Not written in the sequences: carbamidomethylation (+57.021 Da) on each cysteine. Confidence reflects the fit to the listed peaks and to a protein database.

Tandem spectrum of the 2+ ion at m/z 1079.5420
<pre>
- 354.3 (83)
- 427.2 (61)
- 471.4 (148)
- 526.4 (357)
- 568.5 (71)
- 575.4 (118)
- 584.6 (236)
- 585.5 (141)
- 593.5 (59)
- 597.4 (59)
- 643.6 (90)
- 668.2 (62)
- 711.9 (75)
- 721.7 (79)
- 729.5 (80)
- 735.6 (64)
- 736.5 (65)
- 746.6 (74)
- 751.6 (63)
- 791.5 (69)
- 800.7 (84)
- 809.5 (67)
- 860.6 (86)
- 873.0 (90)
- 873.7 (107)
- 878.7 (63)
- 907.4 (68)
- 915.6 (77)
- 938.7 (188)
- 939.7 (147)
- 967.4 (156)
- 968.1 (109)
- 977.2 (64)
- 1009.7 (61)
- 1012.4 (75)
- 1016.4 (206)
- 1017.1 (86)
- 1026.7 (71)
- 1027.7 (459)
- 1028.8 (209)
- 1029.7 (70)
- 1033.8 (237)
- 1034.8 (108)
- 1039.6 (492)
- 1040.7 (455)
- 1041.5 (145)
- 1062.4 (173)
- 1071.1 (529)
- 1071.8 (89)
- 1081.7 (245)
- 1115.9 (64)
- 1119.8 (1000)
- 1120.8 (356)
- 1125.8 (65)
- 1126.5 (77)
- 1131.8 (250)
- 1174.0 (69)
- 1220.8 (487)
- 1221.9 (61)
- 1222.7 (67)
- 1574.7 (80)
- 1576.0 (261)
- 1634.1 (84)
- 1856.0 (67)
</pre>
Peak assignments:
mz,ion
471.4,y4
584.6,y5
800.7,y7
1026.7,y9
1220.8,y11
1576.0,y14
967.4,y18^2+
354.3,b3
526.4,b5
809.5,b8
938.7,b9
1856.0,b18
1009.7,y9-17
791.5,b8-18
1221.9,y11 isotope
Assignment: KPKGDGPEEPPPETDLPAQR
Confidence: 0.99
Modifications: none; Molecular formula: C93H148N26O33; Precursor mass error: -0.4 ppm; Explained intensity: 24%; Backbone bonds with an ion: 11 of 19; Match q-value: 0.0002; Neutral mass: 2157.069 Da

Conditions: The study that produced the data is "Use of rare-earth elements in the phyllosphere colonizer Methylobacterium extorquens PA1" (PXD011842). Sample: Methylorubrum extorquens PA1. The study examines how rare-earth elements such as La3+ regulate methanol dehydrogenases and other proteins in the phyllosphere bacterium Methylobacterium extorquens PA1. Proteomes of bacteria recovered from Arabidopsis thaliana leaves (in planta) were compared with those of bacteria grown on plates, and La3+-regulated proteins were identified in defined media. The sample: strain: PA1; material: bacterial cells. Proteins were subjected to digestion with trypsin. For these measurements the instrument was Orbitrap Fusion and fragmentation was done by HCD. Fragments were measured at unit resolution, so match them within 0.5 m/z.